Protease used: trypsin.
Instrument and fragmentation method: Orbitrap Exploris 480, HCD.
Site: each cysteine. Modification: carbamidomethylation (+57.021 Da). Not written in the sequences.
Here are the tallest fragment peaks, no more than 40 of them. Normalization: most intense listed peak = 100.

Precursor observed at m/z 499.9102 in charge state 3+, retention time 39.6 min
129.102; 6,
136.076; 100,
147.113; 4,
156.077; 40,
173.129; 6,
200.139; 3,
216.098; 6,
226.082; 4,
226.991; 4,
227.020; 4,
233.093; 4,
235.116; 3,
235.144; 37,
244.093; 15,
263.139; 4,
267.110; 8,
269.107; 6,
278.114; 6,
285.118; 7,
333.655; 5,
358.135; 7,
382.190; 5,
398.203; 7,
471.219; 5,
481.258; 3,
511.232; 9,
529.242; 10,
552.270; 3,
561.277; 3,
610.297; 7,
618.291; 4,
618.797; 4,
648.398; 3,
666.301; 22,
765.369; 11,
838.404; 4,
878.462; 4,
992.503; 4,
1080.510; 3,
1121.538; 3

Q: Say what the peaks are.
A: 156.077 y1 +H, 285.118 y2 +E, 398.203 y3 +I, 529.242 y4 +M, 666.301 y5 +H, 333.655 y5^2+, 765.369 y6 +V, 878.462 y7 +L, 992.503 y8 +N, 1121.538 y9 +E, 561.277 y9^2+, 618.291 y10^2+ +N, 263.139 b2 +VY, 267.110 y2-H2O, 511.232 y4-H2O, 552.270 y9-H2O^2+, 235.144 a2, 216.098 internal-NE-CO, 226.082 internal-NE-H2O, 244.093 internal-NE, 269.107 internal-HM, 278.114 internal-YN, 358.135 internal-NEN, 382.190 internal-HMI, 471.219 internal-NENL, 481.258 internal-LVHM, 136.076 imm. Y, 618.797 y10^2+ isotope

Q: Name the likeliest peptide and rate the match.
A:
  VYNENLVHMIEH 0.99

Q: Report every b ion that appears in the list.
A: b2.